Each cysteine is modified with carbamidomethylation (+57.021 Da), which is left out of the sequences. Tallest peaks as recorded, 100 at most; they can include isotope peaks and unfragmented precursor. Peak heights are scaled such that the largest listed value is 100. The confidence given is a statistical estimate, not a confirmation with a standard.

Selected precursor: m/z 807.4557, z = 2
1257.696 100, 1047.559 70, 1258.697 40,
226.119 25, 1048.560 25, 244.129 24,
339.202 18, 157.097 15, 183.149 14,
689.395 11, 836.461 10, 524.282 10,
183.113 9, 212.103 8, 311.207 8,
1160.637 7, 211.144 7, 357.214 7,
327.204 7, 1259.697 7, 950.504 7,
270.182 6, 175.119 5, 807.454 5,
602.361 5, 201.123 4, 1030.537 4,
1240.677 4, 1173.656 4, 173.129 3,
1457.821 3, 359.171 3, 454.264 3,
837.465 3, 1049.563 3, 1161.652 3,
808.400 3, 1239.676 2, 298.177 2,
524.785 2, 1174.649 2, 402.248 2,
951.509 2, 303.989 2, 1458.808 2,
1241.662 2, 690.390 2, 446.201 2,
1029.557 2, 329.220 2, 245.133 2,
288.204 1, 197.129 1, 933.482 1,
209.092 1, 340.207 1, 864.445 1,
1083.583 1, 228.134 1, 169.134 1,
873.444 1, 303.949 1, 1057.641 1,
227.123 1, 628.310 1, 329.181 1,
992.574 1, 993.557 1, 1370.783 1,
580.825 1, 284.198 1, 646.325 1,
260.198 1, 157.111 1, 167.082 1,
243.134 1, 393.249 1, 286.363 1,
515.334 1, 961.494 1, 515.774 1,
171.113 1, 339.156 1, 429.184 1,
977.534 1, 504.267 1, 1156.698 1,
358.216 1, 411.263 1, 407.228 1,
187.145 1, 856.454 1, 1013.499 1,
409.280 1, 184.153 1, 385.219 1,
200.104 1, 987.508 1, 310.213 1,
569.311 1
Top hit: VGSLPLEKGSPVTTTK
Confidence: probable, 90%
Elemental formula: C71H124N18O24
Intensity explained: 78%
Bonds covered: 5 of 15
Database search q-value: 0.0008
Protein match: G protein-regulated inducer of neurite outgrowth 1 (GPRIN1, Q7Z2K8)
Protein positions: 606-621
Observed mass: 1612.897 Da
Order taken from the database: V1-G2, E7-K16
Peak annotations:
* 157.097 = b2
* 169.134 = int. PV-CO
* 173.129 = int. SL-CO
* 183.113 = int. SL-H2O
* 183.149 = int. LP-CO
* 184.153 = int. LP-CO iso1
* 197.129 = int. PV
* 201.123 = int. SL
* 211.144 = int. LP
* 226.119 = b3-H2O
* 227.123 = b3-H2O iso1
* 243.134 = int. LE
* 244.129 = b3
* 245.133 = b3 iso1
* 298.177 = int. SLP
* 329.220 = a4
* 339.202 = b4-H2O
* 340.207 = b4-H2O iso1
* 357.214 = b4
* 358.216 = b4 iso1
* 454.264 = b5
* 515.774 = y10-NH3(2+)
* 524.282 = y10(2+)
* 524.785 = y10(2+) iso1
* 580.825 = y11(2+)
* 807.454 = parent(2+)
* 1029.557 = y10-H2O
* 1030.537 = y10-NH3
* 1047.559 = y10
* 1048.560 = y10 iso1
* 1049.563 = y10 iso2
* 1160.637 = y11
* 1239.676 = y12-H2O
* 1240.677 = y12-NH3
* 1257.696 = y12
* 1258.697 = y12 iso1
* 1259.697 = y12 iso2
* 1370.783 = y13
* 1457.821 = y14

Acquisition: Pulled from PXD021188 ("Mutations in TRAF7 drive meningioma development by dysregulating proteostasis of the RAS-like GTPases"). Taxonomy: Homo sapiens. The sample: material: primary meningeal cells; extract: tryptic digest, total proteome. Protease for the digest: trypsin. Recorded on Q Exactive HF.